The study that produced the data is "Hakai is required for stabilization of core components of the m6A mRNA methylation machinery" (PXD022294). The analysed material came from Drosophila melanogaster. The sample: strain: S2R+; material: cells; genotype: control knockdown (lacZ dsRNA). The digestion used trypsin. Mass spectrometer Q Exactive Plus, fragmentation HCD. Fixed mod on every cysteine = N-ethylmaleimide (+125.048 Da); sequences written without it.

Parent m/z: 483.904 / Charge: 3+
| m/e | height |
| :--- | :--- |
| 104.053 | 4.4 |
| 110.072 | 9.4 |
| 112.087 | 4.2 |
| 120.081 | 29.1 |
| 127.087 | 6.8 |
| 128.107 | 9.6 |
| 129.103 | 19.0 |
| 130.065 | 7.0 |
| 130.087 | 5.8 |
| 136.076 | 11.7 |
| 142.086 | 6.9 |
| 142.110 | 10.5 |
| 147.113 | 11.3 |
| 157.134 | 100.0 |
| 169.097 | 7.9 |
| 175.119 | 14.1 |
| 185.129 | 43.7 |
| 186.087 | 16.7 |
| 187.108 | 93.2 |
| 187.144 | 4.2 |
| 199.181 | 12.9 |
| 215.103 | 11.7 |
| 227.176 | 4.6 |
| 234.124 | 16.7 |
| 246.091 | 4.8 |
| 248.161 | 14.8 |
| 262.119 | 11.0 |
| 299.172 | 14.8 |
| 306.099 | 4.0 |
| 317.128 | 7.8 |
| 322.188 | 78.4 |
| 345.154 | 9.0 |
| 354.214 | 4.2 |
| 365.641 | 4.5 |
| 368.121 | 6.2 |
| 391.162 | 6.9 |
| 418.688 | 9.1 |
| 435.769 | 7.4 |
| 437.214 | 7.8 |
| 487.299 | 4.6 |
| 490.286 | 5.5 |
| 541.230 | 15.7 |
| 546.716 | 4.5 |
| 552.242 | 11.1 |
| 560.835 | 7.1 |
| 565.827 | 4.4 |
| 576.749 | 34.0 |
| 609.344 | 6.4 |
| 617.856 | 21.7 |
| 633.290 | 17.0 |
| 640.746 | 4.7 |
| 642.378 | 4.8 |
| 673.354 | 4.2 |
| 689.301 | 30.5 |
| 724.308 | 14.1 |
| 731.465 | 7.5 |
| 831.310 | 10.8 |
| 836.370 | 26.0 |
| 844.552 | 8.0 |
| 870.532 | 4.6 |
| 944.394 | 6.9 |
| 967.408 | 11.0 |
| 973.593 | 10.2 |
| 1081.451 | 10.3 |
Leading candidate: ALIANMFHDDFR
Assignment confidence: confident
Also possible: n/a
Modifications: none | Share of listed intensity explained: 57% | Backbone bonds with an ion: 10 of 11 | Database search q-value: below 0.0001 | Measured neutral mass: 1448.690 Da | Stretches of unproven order: A1-L2
Fragment annotation:
ion	m/z
y1	175.119
y2	322.188
y3	437.214
y4	552.242
y5	689.301
y5²⁺	345.154
y6	836.370
y6²⁺	418.688
y7	967.408
y8	1081.451
y8²⁺	541.230
y9²⁺	576.749
y10²⁺	633.290
b2	185.129
a2	157.134
int(AN)	186.087
int(LI-CO)	199.181
int(LI)	227.176
int(NM)	246.091
int(IAN)	299.172
int(ANM)	317.128
int(HDD)	368.121
immonium M	104.053
immonium H	110.072
immonium R-NH3	112.087
immonium F	120.081
Another precursor seems to contribute: DVNFELIKIETK (3+), giving y1 147.113, b2 215.103, y2 248.161, y4 490.286, y6 731.465, y7 844.552, y8 973.593